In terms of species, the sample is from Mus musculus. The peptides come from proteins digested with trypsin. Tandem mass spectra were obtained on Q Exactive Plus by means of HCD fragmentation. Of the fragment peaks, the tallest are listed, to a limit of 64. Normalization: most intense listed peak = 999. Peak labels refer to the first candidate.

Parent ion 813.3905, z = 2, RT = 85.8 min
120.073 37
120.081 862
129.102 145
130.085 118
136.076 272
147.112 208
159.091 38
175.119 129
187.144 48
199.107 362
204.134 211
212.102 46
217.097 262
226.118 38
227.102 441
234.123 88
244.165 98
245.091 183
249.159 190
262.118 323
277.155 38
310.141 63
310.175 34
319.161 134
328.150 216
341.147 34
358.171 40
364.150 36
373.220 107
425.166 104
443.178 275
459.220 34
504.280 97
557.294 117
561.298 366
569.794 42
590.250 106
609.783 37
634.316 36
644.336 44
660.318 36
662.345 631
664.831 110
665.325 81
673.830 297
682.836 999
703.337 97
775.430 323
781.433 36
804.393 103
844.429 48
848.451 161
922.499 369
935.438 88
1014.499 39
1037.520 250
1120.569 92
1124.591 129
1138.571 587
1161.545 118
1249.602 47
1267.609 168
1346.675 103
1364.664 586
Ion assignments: 120.081 [F immonium], 129.102 [y(1)-18], 130.085 [y(1)-17], 147.112 [y(1)], 199.107 [int. PE-28], 204.134 [y(2)], 212.102 [int. NP], 227.102 [int. PE], 234.123 [a(2)], 245.091 [b(2)-17], 262.118 [b(2)], 310.141 [int. PET-18], 319.161 [y(3)], 328.150 [int. PET], 341.147 [int. NPE], 358.171 [int. GK(cam)D], 364.150 [int. TDF], 443.178 [int. PETD], 459.220 [int. TGK(cam)D], 504.280 [y(4)], 561.298 [y(5)], 569.794 [y(10)^2], 634.316 [y(11)^2], 644.336 [y(6)-18], 662.345 [y(6)], 673.830 [y(12)-18^2], 682.836 [y(12)^2], 775.430 [y(7)], 804.393 [precursor-18^2], 922.499 [y(8)], 1037.520 [y(9)], 1120.569 [y(10)-18], 1138.571 [y(10)], 1249.602 [y(11)-18], 1267.609 [y(11)], 1364.664 [y(12)]
Assignment: FNPETDFLTGK(cam)DGK
Confidence: 85%
Mods: carbamidomethylation on K11 | Monoisotopic mass: 1624.7733 Da | Error: -4.2 ppm | Matched intensity: 77% | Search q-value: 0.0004 | Protein's organism: Mus musculus | Precursor neutral mass: 1624.766 Da